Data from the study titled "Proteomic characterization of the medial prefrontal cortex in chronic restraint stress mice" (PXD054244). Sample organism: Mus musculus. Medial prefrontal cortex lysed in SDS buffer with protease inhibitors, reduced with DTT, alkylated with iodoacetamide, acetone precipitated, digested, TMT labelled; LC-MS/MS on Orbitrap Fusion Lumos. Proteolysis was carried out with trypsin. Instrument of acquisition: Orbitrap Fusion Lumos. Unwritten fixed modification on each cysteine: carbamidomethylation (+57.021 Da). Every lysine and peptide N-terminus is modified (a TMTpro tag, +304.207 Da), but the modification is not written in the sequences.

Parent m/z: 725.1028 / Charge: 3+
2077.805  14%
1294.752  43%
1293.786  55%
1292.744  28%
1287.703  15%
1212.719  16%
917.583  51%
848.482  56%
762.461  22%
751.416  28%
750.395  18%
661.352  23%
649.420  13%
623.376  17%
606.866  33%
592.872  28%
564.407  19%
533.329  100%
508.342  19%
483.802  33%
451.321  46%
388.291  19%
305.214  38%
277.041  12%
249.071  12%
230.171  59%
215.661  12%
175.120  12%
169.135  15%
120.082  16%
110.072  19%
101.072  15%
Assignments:
  451.321 y1 +K
  508.342 y2 +G
  623.376 y3 +D
  751.416 y4 +Q
  848.482 y5 +P
  483.802 b3^2 +NKD
  533.329 b4^2 +V
  1212.719 b5 +F
  606.866 b5^2
  101.072 imm(Q)
  120.082 imm(F)
  305.214 intact tag
Suggested sequence: NKDVFIPQDGK
Probability correct: 0.99
Modifications: only the fixed ones
Calculated mass: 2172.2724 Da
Precursor mass error: +6.5 ppm
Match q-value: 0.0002
Source protein: Cysteine--tRNA ligase, cytoplasmic (Cars1, Q9ER72)
Residues: 121-131